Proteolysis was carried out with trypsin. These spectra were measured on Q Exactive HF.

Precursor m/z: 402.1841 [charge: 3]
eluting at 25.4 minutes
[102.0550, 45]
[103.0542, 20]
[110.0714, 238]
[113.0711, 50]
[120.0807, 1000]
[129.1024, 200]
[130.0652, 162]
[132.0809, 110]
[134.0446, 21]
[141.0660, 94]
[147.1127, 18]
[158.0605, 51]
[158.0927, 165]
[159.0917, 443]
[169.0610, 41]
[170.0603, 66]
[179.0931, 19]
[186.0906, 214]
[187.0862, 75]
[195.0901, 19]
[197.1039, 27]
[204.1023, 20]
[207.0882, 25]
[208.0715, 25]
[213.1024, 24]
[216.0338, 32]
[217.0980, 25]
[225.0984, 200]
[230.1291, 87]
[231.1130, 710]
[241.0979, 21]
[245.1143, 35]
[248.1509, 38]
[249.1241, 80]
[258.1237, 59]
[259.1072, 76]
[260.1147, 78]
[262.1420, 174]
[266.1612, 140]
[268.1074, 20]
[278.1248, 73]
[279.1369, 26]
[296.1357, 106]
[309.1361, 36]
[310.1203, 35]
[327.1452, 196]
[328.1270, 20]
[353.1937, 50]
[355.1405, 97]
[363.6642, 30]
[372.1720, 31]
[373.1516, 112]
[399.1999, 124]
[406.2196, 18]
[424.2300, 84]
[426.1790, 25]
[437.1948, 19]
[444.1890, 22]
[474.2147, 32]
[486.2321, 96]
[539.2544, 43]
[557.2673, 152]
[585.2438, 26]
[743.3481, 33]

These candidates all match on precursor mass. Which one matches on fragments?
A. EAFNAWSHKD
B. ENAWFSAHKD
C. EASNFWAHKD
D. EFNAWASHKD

Select D (EFNAWASHKD). b and y ions matched: 6 for A, 5 for B, 3 for C and 8 for D.

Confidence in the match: 99%
Interpreted peaks:
m/z 102.06: a1
m/z 110.07: imm(H)
m/z 120.08: imm(F)
m/z 134.04: y1
m/z 159.09: imm(W)
m/z 197.10: SH-CO internal
m/z 207.09: SH-H2O internal
m/z 225.10: SH internal
m/z 230.13: AW-CO internal
m/z 245.11: y2-NH3
m/z 249.12: a2
m/z 258.12: AW internal
m/z 259.11: b2-H2O
m/z 262.14: y2
m/z 266.16: HK internal
m/z 278.12: ASH-H2O internal
m/z 279.14: y5(2+)
m/z 296.14: ASH internal
m/z 353.19: SHK internal
m/z 363.66: y6-NH3(2+)
m/z 372.17: y6(2+)
m/z 373.15: b3-H2O
m/z 399.20: y3
m/z 424.23: ASHK internal
m/z 444.19: b4-H2O
m/z 486.23: y4
m/z 539.25: y5-H2O
m/z 557.27: y5
m/z 743.35: y6